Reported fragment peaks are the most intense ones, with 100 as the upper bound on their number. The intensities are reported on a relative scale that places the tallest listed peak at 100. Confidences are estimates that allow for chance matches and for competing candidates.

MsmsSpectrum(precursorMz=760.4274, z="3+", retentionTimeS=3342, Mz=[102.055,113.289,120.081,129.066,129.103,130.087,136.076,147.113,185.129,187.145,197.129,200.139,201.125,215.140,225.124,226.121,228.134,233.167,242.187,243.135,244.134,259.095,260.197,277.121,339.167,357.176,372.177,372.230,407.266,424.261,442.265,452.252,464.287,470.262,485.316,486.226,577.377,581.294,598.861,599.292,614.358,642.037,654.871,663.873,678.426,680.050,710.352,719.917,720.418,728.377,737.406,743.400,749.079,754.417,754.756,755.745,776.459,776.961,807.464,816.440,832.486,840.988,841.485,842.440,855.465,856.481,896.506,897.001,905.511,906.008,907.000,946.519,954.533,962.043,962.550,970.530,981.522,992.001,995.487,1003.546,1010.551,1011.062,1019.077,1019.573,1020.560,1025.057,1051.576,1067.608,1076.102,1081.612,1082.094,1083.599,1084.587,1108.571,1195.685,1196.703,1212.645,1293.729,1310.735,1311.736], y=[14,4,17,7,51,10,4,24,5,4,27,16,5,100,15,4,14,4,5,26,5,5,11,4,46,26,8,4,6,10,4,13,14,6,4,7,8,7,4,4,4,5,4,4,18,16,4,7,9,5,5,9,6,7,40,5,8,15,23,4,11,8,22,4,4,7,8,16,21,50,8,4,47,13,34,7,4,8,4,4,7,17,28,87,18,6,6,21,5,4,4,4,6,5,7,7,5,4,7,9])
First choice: EINLEELKDKIFETLGFIK (prob. 0.99)
Modified residues: none
Molecular formula: C106H171N23O32
Theoretical neutral mass: 2278.2461 Da
Mass error: +6.3 ppm
Intensity explained: 61%
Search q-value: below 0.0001
Protein's organism: Methanococcus maripaludis
Observed mass: 2278.260 Da
Residues whose order the peaks leave open: E1-I2
Explained peaks:
215.140	a2
129.103	y1-H2O
954.533	y8
339.167	b3-H2O
754.756	prec-NH3 3+
1019.077	y17 2+
243.135	b2
357.176	b3
147.113	y1
807.464	y7
1067.608	y9
905.511	y15 2+
678.426	y6
120.081	imm. F
200.139	internal IN-CO
897.001	y15-NH3 2+
225.124	b2-H2O
776.961	y13 2+ isotope
102.055	a1
464.287	y4
228.134	internal IN
452.252	b4-H2O
962.043	y16 2+
260.197	y2
130.087	y1-NH3
720.418	y12 2+ isotope
1311.736	y11 isotope
577.377	y5
840.988	y14 2+
776.459	y13 2+
372.177	internal LEE
896.506	y15-H2O 2+
719.917	y12 2+
1010.551	b17 2+
1195.685	y10
1310.735	y11
581.294	b5-H2O
754.417	prec-H2O 3+
407.266	y3
470.262	b4
242.187	y2-H2O
728.377	b12-NH3 2+
259.095	internal EE
1212.645	b10
442.265	a4
277.121	internal FE
1293.729	y11-NH3
599.292	b5

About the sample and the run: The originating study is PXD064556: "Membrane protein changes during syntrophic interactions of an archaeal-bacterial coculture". Organisms in this study: Nitratidesulfovibrio vulgaris str. Hildenborough and Methanococcus maripaludis S2. Recorded for this sample: treatment: monoculture; material: whole cells; medium: CCMA medium, anaerobic, 37 °C; time: stationary phase. Digest: trypsin. Instrument = Orbitrap Exploris 480; fragmentation = HCD.